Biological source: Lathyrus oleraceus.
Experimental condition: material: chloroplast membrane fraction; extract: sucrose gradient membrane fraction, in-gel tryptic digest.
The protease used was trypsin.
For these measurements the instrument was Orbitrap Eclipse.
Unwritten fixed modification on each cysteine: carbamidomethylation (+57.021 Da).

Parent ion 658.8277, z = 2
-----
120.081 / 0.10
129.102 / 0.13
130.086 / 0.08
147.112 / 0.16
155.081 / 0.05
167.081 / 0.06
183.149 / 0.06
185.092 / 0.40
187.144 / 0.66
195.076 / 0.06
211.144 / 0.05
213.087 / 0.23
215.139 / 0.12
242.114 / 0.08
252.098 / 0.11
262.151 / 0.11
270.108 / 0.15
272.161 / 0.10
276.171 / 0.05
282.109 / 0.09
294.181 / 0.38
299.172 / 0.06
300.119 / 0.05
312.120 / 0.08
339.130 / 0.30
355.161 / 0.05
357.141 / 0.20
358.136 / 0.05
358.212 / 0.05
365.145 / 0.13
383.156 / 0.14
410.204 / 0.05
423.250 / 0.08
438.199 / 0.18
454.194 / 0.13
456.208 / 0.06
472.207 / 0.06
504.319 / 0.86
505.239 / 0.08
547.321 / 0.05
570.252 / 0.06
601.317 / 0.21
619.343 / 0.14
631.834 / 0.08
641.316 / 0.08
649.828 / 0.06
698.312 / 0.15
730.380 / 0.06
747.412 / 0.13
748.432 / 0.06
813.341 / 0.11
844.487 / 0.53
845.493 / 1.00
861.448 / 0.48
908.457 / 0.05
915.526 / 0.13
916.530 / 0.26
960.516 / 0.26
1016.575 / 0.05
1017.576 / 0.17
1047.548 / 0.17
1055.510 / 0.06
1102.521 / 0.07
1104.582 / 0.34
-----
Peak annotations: 120.081 (F immonium) | 129.102 (y1-H2O) | 130.086 (y1-NH3) | 147.112 (y1) | 155.081 (internal PG) | 183.149 (internal PI-CO) | 185.092 (a2) | 195.076 (b2-H2O) | 211.144 (internal PI) | 213.087 (b2) | 242.114 (a3) | 252.098 (b3-H2O) | 270.108 (b3) | 276.171 (y2-H2O) | 294.181 (y2) | 339.130 (b4-H2O) | 357.141 (b4) | 358.136 (internal NQD) | 358.212 (internal PIF) | 438.199 (b5-H2O) | 456.208 (b5) | 504.319 (y4) | 570.252 (b6) | 601.317 (y11(2+)) | 619.343 (y5) | 649.828 (parent-H2O(2+)) | 698.312 (b7) | 730.380 (y6-NH3) | 747.412 (y6) | 813.341 (b8) | 861.448 (y7) | 960.516 (y8) | 1047.548 (y9)
Matches:
  N[Deamidated]PGSVNQDPIFK (firm)
Mods: deamidation on N1
Chemical formula: C58H89N15O20
Calculated monoisotopic mass: 1315.6408 Da
Share of listed intensity explained: 53%
Bond coverage: 10 of 11
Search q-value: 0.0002
Observed mass: 1315.641 Da